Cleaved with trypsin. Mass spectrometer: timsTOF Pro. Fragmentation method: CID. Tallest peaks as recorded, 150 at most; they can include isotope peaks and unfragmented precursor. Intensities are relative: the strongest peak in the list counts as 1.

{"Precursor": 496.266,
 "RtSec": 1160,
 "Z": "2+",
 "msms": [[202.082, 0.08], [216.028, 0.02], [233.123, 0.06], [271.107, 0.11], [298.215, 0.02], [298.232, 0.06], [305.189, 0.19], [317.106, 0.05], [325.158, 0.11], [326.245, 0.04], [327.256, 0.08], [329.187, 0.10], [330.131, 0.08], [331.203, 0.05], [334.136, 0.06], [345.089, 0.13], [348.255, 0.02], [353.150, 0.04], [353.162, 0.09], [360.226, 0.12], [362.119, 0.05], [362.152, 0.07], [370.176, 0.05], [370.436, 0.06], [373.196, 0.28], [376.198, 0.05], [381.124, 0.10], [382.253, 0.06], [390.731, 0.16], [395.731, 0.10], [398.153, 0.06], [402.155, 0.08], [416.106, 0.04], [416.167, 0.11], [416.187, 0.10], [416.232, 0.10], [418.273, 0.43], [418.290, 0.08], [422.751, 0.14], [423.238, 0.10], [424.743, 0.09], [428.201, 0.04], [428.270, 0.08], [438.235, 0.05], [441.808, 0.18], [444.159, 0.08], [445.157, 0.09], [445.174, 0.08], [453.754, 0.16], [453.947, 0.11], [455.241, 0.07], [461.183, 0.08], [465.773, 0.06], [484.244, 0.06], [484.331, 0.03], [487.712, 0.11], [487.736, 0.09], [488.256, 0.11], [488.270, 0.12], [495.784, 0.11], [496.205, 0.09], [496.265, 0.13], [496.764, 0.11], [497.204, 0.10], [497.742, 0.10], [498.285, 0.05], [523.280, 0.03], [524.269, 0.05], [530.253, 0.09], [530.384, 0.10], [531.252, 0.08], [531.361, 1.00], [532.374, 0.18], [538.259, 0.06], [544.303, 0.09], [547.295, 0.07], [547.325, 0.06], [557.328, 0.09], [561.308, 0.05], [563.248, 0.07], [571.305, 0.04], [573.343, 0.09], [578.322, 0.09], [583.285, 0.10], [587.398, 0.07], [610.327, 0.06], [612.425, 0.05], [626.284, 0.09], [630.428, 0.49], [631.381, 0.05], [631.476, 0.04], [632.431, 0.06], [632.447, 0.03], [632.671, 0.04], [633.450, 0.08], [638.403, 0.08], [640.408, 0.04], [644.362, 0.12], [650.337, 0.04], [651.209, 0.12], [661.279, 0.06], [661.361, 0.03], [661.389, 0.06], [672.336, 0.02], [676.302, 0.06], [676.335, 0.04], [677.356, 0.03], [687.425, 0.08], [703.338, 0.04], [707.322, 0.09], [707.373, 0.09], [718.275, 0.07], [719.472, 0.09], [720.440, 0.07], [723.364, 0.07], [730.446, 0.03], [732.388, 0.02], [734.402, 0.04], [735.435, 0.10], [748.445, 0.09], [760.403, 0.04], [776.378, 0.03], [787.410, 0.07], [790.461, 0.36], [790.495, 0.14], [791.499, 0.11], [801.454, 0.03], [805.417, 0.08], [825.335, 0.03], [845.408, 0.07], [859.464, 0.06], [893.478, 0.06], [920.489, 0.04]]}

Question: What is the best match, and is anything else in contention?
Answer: SNC[+57.0215]VIIASK (very high, 99%)

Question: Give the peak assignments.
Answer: y3 (305.189); y4 (418.273); y5 (531.361); y6 (630.428); y7 (790.461); y7++ (395.731); b2 (202.082); b3 (362.119); b4 (461.183); b8 (845.408); y6-H2O (612.425); b3-NH3 (345.089); b4-NH3 (444.159); int(IIA) (298.215); int(C[+57.0215]VI) (373.196)

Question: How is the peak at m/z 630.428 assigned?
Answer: Peak at m/z 630.428, assigned y6: the last 6 residues (VIIASK), charge 1+.

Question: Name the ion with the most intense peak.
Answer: m/z: 531.361 | Ion: y5 | Description: the last 5 residues (IIASK), charge 1+

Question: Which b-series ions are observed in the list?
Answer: b2, b3, b4 and b8.